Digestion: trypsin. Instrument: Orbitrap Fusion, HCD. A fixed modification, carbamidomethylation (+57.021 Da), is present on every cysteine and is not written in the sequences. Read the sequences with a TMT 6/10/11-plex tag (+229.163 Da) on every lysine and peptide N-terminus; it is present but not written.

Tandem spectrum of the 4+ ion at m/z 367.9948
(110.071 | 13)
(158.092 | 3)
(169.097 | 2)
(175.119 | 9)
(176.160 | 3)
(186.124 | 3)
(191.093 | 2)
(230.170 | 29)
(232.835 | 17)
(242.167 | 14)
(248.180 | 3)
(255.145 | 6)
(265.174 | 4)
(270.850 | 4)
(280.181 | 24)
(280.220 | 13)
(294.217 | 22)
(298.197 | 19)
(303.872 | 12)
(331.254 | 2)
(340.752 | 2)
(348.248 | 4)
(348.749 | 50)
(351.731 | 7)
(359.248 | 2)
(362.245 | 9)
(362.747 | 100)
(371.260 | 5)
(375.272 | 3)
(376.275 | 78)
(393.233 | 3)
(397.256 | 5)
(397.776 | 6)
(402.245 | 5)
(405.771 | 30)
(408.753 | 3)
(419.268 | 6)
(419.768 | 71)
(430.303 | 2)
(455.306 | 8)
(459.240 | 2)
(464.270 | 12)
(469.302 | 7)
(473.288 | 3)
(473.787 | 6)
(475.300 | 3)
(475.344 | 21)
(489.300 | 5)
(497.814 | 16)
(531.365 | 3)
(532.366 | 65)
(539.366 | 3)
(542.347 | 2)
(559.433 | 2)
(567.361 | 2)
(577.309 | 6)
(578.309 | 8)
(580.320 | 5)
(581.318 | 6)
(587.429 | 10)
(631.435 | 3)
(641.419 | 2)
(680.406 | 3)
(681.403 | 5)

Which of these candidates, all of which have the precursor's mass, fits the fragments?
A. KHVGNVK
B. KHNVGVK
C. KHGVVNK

KHNVGVK, listed as B.

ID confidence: 0.99
Peaks accounted for:
* 376.275 = y1
* 475.344 = y2
* 532.366 = y3
* 631.435 = y4
* 587.429 = b1
* 294.217 = b1^2+
* 362.747 = b2^2+
* 242.167 = b2^3+
* 419.768 = b3^2+
* 280.181 = b3^3+
* 469.302 = b4^2+
* 497.814 = b5^2+
* 359.248 = y1-NH3
* 489.300 = b5-NH3^2+
* 559.433 = a1
* 110.071 = immonium H
* 230.170 = whole tag